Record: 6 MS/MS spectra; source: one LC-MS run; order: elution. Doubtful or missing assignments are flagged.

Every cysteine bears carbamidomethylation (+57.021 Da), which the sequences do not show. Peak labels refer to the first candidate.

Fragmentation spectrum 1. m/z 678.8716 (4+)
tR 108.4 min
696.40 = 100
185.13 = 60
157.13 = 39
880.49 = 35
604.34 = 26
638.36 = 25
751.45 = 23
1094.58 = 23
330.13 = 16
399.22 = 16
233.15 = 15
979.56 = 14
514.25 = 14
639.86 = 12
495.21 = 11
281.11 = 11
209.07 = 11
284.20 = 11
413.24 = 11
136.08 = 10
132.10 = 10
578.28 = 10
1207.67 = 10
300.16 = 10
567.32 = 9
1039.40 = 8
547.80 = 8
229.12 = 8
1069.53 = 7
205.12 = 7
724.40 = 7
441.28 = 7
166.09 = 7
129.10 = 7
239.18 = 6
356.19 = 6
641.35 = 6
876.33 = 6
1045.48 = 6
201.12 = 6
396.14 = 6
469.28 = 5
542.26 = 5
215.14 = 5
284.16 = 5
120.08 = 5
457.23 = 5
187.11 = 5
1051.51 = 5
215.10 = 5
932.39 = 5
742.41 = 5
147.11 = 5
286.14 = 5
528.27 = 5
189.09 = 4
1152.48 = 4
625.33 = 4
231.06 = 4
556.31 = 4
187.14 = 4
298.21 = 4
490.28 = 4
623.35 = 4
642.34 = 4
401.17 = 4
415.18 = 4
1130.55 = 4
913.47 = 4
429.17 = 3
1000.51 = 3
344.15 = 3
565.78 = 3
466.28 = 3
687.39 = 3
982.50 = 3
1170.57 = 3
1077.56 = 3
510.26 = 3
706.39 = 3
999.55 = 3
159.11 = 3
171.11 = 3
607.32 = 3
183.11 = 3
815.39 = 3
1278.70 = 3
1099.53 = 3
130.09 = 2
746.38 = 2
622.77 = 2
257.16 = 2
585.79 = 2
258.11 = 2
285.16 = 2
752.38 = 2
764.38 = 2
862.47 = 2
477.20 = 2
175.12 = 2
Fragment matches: {"129.10": "y1-18", "130.09": "y1-17", "136.08": "immonium Y", "147.11": "y1", "298.21": "internal-LAL", "300.16": "internal-ALD", "344.15": "internal-DVE", "399.22": "internal-ALDV", "413.24": "internal-LALD", "466.28": "y3", "490.28": "y8^2", "547.80": "y9^2", "567.32": "y4", "604.34": "y10^2", "638.36": "y5", "639.86": "y11^2", "687.39": "y12-18^2", "696.40": "y12^2", "751.45": "y6", "862.47": "y7-18", "880.49": "y7", "979.56": "y8", "1077.56": "y9-17", "1094.58": "y9", "1207.67": "y10", "1278.70": "y11"}
Likeliest peptide: REYQELM[Oxidation]NIKLALDVEIATYRK (fairly confident)

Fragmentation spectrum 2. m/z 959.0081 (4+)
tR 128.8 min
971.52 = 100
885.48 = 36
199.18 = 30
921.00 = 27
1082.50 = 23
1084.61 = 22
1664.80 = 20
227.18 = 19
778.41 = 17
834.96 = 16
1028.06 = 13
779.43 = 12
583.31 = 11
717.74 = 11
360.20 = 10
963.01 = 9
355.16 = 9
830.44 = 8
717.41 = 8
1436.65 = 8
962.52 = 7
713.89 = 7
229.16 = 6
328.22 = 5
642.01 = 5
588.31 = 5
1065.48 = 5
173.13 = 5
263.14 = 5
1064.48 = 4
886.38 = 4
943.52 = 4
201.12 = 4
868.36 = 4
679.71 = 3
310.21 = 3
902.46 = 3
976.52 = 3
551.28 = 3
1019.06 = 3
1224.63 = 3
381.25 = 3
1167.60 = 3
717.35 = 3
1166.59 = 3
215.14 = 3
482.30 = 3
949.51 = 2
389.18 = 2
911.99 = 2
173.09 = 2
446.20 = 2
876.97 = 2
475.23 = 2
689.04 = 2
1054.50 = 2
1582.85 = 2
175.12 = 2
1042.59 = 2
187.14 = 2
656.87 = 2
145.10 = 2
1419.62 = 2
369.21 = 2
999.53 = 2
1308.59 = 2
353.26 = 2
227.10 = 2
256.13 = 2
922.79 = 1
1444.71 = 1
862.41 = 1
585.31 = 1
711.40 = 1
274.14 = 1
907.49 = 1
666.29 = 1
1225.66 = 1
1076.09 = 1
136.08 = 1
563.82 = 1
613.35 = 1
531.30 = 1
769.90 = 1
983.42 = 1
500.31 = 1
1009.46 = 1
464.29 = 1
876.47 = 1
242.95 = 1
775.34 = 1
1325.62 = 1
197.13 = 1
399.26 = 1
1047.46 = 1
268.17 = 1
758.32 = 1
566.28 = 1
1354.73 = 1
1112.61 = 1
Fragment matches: {"136.08": "immonium Y", "145.10": "internal-TA-28", "173.09": "internal-TA", "175.12": "y1", "187.14": "internal-TI-28", "197.13": "internal-TI-18", "199.18": "internal-IL-28", "215.14": "internal-TI", "227.10": "b2", "227.18": "internal-IL", "256.13": "internal-TAT-18", "274.14": "internal-TAT", "310.21": "internal-ILT-18", "328.22": "internal-ILT", "360.20": "y3", "399.26": "internal-ILTA", "475.23": "y4", "588.31": "y5", "656.87": "y11^2", "713.89": "y12^2", "717.35": "y6", "769.90": "y13-17^2", "778.41": "y13^2", "830.44": "y7", "834.96": "y14^2", "876.47": "y15-18^2", "876.97": "y15-17^2", "885.48": "y15^2", "911.99": "y16-18^2", "921.00": "y16^2", "943.52": "y8", "962.52": "y17-18^2", "963.01": "y17-17^2", "971.52": "y17^2", "1019.06": "y18-18^2", "1028.06": "y18^2", "1042.59": "y9", "1076.09": "y19-17^2", "1084.61": "y19^2"}
Likeliest peptide: [Acetyl]-SPYYKTIEELRDKILTATIENNRVILEIDNAR (fairly confident)

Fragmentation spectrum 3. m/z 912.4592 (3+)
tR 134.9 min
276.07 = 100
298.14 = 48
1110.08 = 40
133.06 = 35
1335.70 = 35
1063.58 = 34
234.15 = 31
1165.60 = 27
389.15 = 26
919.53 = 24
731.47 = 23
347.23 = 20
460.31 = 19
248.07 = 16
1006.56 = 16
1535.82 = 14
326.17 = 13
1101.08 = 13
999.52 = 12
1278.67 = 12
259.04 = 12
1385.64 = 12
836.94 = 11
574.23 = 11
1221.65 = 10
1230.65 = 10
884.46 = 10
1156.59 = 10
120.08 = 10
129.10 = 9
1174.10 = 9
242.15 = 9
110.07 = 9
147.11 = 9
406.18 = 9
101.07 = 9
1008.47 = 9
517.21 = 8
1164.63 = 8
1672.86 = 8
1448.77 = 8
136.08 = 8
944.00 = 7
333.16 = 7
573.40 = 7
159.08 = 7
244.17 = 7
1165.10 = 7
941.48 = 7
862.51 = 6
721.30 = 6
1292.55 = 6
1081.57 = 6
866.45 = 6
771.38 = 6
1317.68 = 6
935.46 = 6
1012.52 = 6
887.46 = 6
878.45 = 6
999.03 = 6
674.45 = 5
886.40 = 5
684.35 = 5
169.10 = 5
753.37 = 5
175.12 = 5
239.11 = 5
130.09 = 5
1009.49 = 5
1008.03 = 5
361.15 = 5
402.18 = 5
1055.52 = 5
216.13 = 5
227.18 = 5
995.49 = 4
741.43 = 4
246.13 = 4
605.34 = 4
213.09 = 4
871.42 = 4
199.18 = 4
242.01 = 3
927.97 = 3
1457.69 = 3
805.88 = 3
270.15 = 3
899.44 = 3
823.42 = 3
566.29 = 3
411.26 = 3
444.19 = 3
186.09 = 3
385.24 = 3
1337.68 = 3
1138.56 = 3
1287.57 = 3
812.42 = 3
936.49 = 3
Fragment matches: {"101.07": "immonium Q", "110.07": "immonium H", "120.08": "immonium F", "129.10": "y1-18", "130.09": "y1-17", "147.11": "y1", "159.08": "internal-GT", "186.09": "internal-QG", "199.18": "internal-LL-28", "216.13": "y2-18", "227.18": "internal-LL", "234.15": "y2", "239.11": "internal-TH", "242.15": "internal-LQ", "248.07": "a2", "276.07": "b2", "333.16": "internal-QGF", "347.23": "y3", "361.15": "a3", "385.24": "internal-GTLL", "389.15": "b3", "402.18": "internal-CLQ", "460.31": "y4", "517.21": "b4", "573.40": "y5", "574.23": "b5", "674.45": "y6", "721.30": "b6", "731.47": "y7", "836.94": "y18^2", "862.51": "y8", "878.45": "y19-18^2", "887.46": "y19^2", "919.53": "y9", "944.00": "y20^2", "999.03": "y21-18^2", "999.52": "y21-17^2", "1006.56": "y10", "1008.03": "y21^2", "1063.58": "y11", "1081.57": "y22^2", "1101.08": "y23-18^2", "1110.08": "y23^2", "1164.63": "y12", "1165.10": "y24-18^2", "1165.60": "y24-17^2", "1174.10": "y24^2", "1221.65": "y13", "1230.65": "y25^2", "1278.67": "y14", "1287.57": "b11", "1317.68": "y15-18", "1335.70": "y15", "1448.77": "y16", "1457.69": "b13", "1535.82": "y17", "1672.86": "y18"}
Likeliest peptide: DCLQGFQLTHSLGGGTGSGMGTLLLSK (tentative); alternatively DCLQGFQLTHSLGGGTGSGMGTLLISK (tentative)
The sequence fits with Ile and with Leu.

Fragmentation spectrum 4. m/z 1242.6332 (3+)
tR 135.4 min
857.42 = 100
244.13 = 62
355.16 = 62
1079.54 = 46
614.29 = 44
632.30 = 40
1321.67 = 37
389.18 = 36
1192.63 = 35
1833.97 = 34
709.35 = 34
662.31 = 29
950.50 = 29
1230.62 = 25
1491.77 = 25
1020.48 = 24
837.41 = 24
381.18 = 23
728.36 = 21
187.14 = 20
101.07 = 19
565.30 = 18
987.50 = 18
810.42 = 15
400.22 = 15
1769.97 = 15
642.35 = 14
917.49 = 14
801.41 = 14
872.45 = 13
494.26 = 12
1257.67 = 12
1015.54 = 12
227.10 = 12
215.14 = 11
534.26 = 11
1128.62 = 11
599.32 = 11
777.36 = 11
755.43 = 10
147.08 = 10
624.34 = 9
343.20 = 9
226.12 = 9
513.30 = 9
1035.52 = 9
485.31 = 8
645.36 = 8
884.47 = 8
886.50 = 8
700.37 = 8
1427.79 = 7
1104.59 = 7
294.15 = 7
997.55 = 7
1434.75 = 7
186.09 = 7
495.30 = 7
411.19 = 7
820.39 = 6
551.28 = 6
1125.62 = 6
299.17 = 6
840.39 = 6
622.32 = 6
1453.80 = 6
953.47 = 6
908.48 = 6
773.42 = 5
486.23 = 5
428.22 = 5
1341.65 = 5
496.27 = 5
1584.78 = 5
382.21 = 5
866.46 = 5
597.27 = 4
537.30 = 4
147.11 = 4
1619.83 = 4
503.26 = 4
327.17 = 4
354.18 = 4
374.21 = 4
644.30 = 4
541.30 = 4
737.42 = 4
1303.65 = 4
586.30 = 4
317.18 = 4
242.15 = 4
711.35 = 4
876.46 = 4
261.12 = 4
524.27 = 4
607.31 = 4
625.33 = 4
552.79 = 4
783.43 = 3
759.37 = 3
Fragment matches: {"101.07": "immonium Q", "147.11": "y1", "294.15": "y2", "317.18": "y3-64", "343.20": "internal-IQT", "381.18": "y3", "494.26": "y4", "622.32": "y5", "645.36": "y6-64", "709.35": "y6", "773.42": "y7-64", "820.39": "y7-17", "837.41": "y7", "886.50": "y8-64", "950.50": "y8", "953.47": "y16-18^2", "1015.54": "y9-64", "1079.54": "y9", "1128.62": "y10-64", "1192.63": "y10", "1257.67": "y11-64", "1303.65": "y11-18", "1321.67": "y11", "1434.75": "y12"}
Likeliest peptide: EMIQTSKTEITDLRRTMQELEIELQSQLSM[Oxidation]K (fairly confident)

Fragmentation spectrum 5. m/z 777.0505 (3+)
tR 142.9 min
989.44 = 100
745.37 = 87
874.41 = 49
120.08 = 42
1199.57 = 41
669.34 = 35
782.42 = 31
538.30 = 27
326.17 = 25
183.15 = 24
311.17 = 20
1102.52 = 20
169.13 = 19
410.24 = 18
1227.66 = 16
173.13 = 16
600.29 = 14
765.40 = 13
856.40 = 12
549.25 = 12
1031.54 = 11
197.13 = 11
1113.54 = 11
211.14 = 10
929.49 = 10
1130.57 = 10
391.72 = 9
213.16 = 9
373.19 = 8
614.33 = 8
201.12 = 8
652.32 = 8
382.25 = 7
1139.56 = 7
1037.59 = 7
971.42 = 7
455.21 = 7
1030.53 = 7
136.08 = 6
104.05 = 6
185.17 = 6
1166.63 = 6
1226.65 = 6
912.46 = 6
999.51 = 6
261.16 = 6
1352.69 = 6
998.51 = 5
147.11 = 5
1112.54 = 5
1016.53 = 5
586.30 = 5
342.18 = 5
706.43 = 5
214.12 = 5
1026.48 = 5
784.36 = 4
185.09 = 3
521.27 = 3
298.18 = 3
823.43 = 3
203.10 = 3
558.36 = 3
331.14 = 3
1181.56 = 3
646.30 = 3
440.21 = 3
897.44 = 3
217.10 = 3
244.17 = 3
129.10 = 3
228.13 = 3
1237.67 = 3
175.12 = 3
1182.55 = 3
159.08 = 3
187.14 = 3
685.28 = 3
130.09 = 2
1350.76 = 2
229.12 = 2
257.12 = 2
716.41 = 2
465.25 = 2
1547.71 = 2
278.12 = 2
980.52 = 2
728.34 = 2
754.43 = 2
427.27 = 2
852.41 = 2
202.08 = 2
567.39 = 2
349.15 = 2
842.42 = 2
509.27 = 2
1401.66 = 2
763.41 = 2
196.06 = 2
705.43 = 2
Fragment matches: {"104.05": "immonium M", "120.08": "immonium F", "169.13": "a2", "183.15": "internal-PL-28", "197.13": "b2", "201.12": "internal-LD-28", "202.08": "internal-SN", "211.14": "internal-PL", "214.12": "internal-VN", "228.13": "internal-VQ", "229.12": "internal-LD", "261.16": "internal-LF", "278.12": "y2", "311.17": "b3", "326.17": "internal-PLD", "331.14": "internal-FSN-18", "342.18": "internal-NVQ", "349.15": "internal-FSN", "373.19": "y6^2", "382.25": "a4", "410.24": "b4", "440.21": "internal-NPLD", "455.21": "internal-PLDE", "521.27": "b5-17", "538.30": "b5", "549.25": "y4", "600.29": "y10^2", "652.32": "b6-17", "669.34": "b6", "728.34": "y6-17", "745.37": "y6", "754.43": "a7", "765.40": "b7-17", "782.42": "b7", "856.40": "y7-18", "874.41": "y7", "912.46": "b8-17", "929.49": "b8", "971.42": "y8-18", "989.44": "y8", "998.51": "b9-18", "999.51": "b9-17", "1016.53": "b9", "1102.52": "y9", "1113.54": "b10-17", "1130.57": "b10", "1181.56": "y10-18", "1182.55": "y10-17", "1199.57": "y10", "1547.71": "y13"}
Likeliest peptide: PVNVQMLFSNPLDEPVRDCV (confident)

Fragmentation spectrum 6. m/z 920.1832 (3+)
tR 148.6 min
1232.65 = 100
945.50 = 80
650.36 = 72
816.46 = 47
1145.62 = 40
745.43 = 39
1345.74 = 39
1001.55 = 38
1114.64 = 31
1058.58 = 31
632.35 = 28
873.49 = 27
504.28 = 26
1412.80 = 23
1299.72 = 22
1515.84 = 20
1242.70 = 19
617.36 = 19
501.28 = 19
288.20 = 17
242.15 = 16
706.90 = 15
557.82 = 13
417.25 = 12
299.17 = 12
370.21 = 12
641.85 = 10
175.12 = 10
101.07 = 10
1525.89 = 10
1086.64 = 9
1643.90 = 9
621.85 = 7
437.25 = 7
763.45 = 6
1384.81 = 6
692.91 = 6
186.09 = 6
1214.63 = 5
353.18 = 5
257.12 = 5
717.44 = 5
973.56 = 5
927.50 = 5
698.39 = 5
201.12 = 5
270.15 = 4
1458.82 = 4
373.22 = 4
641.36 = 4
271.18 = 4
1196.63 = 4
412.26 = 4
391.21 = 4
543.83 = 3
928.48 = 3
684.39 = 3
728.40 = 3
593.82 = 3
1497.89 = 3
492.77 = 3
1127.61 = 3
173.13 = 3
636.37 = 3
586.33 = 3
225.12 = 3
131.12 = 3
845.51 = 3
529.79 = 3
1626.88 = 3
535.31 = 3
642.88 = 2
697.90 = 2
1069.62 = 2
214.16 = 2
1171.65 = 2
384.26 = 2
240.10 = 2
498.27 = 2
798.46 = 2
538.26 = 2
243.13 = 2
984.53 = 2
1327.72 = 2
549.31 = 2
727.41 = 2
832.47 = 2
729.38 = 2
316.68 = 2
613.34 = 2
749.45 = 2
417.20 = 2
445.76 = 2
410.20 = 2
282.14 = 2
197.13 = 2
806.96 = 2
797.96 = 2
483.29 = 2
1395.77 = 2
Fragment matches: {"101.07": "immonium Q", "173.13": "internal-IS-28", "175.12": "y1", "186.09": "internal-QG", "201.12": "internal-IS", "214.16": "internal-LQ-28", "225.12": "internal-IE-18", "242.15": "internal-LQ", "243.13": "internal-IE", "257.12": "internal-QQ", "271.18": "y2-17", "288.20": "y2", "299.17": "internal-IQG", "316.68": "b5^2", "370.21": "internal-QLQ", "373.22": "b6^2", "391.21": "b3", "412.26": "internal-IQGL", "417.20": "internal-SSIE", "417.25": "y3", "437.25": "b7^2", "483.29": "internal-LQLQ", "492.77": "b8-17^2", "498.27": "internal-QLQQ", "501.28": "b8^2", "504.28": "y4", "529.79": "y9^2", "549.31": "b9-17^2", "557.82": "b9^2", "613.34": "b10-17^2", "617.36": "y5", "621.85": "b10^2", "632.35": "b5", "641.36": "b11-18^2", "641.85": "b11-17^2", "650.36": "b11^2", "697.90": "b12-18^2", "698.39": "b12-17^2", "706.90": "b12^2", "717.44": "a6", "745.43": "b6", "763.45": "b13^2", "797.96": "b14-18^2", "798.46": "b14-18^2 M+1", "806.96": "b14^2", "816.46": "y7", "845.51": "a7", "873.49": "b7", "927.50": "y8-18", "928.48": "y8-17", "945.50": "y8", "973.56": "a8", "984.53": "b8-17", "1001.55": "b8", "1058.58": "y9", "1086.64": "a9", "1114.64": "b9", "1145.62": "y10", "1214.63": "y11-18", "1232.65": "y11", "1242.70": "b10", "1299.72": "b11", "1327.72": "y12-18", "1345.74": "y12", "1384.81": "a12", "1395.77": "b12-17", "1412.80": "b12", "1458.82": "y13", "1497.89": "a13", "1515.84": "y14", "1525.89": "b13", "1626.88": "y15-17", "1643.90": "y15"}
Likeliest peptide: RYALQLQQIQGLISSIEAQLSELR selected as M+1 (fairly confident)

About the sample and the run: Sample origin: Homo sapiens. The study compares the metaproteome (human and bacterial proteins) of chewing-stimulated saliva from patients with periodontitis, patients with dental caries and orally healthy individuals, with 10 subjects per group. Each saliva sample was analysed once by shotgun proteomics. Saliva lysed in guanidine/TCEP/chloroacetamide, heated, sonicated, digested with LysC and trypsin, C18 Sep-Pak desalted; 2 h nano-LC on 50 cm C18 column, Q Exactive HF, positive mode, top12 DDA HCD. Conditions of this sample: material: stimulated saliva; extract: LysC and trypsin digest; method: nano-LC C18 reversed phase, Q Exactive HF, top12 DDA HCD. The peptide ions were fragmented by HCD.